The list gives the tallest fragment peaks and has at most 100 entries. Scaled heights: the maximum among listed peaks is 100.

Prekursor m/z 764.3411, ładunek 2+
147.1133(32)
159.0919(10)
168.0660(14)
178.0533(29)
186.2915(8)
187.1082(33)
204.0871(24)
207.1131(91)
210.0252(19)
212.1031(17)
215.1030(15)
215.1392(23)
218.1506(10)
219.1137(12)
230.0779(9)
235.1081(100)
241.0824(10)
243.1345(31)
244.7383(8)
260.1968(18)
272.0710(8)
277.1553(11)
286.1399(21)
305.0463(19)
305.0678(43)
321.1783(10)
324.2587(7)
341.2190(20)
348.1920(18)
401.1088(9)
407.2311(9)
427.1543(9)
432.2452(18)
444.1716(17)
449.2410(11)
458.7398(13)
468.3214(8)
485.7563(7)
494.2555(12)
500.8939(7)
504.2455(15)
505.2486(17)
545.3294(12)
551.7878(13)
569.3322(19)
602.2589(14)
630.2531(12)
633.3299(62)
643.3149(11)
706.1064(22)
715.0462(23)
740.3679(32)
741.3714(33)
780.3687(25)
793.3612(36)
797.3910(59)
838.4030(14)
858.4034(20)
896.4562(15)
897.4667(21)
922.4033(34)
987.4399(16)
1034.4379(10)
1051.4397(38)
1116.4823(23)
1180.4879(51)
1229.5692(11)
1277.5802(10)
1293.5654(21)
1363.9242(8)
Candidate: AYLEEEC[Carbamidomethyl]PEM[Oxidation]LK (99%)
Modified residues: carbamidomethylation on C7 and oxidation on M10
Molecular formula: C65H102N14O24S2
Calculated monoisotopic mass: 1526.6633 Da
Error: +2.9 ppm
Share of listed intensity explained: 40%
Bonds covered: 9 of 11
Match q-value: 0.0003
Species: Mus musculus
Observed mass: 1526.668 Da
Fragment assignments: y(1) at 147.1133 | a(2) at 207.1131 | b(2) at 235.1081 | y(2) at 260.1968 | b(3) at 348.1920 | y(3) at 407.2311 | y(5)-CH4SO at 569.3322 | y(5) at 633.3299 | y(6) at 793.3612 | y(7)-CH4SO at 858.4034 | y(7) at 922.4033 | y(8)-CH4SO at 987.4399 | y(8) at 1051.4397 | y(9)-CH4SO at 1116.4823 | y(9) at 1180.4879 | y(10)-CH4SO at 1229.5692 | y(10) at 1293.5654
Apparently also in the isolation window: DVNDWVGPPNNNGK (2+), giving b(2) at 215.1030 | b(4) at 444.1716 | b(5) at 630.2531 | y(6) at 643.3149 | y(7) at 740.3679 | y(8) at 797.3910 | y(9) at 896.4562

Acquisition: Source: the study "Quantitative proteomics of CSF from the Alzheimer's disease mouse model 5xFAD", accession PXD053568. The sample was sourced from Mus musculus. Recorded for this sample: material: cerebrospinal fluid. Enzyme used for proteolysis: trypsin. Instrument = Q Exactive HF; fragmentation = HCD.